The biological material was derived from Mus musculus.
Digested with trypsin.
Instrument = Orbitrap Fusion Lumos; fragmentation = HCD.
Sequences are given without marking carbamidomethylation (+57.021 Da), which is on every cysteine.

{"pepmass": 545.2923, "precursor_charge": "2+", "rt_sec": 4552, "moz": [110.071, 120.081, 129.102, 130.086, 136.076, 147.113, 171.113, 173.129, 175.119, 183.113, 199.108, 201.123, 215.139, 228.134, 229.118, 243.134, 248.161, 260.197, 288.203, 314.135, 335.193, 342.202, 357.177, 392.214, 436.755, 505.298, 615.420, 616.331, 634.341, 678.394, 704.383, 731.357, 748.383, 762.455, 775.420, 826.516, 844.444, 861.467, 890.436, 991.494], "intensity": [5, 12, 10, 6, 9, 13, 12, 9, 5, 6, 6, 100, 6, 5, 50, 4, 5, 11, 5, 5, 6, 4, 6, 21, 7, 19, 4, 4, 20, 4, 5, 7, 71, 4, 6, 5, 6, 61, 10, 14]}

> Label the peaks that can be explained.
129.102 = y1-H2O, 130.086 = y1-NH3, 147.113 = y1, 171.113 = int(LG), 201.123 = a2, 215.139 = int(EL-CO), 228.134 = int(LN), 229.118 = b2, 243.134 = int(EL), 248.161 = y2, 335.193 = y3, 342.202 = b3, 357.177 = int(LNE), 392.214 = y4, 505.298 = y5, 616.331 = y6-H2O, 634.341 = y6, 731.357 = y7-NH3, 748.383 = y7, 844.444 = y8-NH3, 861.467 = y8

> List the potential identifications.
- DLLNELGSTK (99%)

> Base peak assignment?
The peak at m/z 201.123 belongs to a2, i.e. the first 2 residues (DL), charge 1+, minus CO.

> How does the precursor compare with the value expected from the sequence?
With a calculated m/z of 545.2930, the error comes to -1.2 ppm.